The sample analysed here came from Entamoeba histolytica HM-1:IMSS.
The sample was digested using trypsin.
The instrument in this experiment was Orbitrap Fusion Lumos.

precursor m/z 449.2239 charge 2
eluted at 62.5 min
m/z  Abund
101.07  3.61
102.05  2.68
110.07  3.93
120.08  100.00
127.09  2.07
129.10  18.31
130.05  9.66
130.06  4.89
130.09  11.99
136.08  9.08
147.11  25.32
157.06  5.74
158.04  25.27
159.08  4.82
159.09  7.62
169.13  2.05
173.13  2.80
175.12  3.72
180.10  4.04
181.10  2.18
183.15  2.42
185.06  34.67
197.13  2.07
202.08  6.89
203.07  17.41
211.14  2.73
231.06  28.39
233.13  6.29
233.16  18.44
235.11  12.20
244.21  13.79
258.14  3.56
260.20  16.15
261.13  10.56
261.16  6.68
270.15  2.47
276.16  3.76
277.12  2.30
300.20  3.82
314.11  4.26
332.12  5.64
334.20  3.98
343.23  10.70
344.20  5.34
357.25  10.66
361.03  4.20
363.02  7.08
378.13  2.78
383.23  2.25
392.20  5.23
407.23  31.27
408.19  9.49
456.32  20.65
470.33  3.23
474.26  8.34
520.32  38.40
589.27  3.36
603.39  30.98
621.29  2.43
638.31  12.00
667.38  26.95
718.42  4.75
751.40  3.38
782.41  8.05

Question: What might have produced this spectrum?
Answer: N(+0.98)DFLM(+15.99)IK
Confidence in the match: 99%
Alternatives: -

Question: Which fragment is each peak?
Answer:
- immonium F, 120.08
- y1-H2O, 129.10
- y1-NH3, 130.09
- y1, 147.11
- a2, 203.07
- b2, 231.06
- int(LM(+15.99)-CO), 233.13
- int(FL-CO), 233.16
- y2, 260.20
- int(LM(+15.99)), 261.13
- int(FL), 261.16
- y5++, 334.20
- y3-CH4SO, 343.23
- b3, 378.13
- y3, 407.23
- int(FLM(+15.99)), 408.19
- y4-CH4SO, 456.32
- y4, 520.32
- y5-CH4SO, 603.39
- y5, 667.38
- y6-CH4SO, 718.42
- y6, 782.41

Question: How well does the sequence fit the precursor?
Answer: Theory gives m/z 449.2230; the error is then +2.1 ppm.

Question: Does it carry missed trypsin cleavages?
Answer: Zero.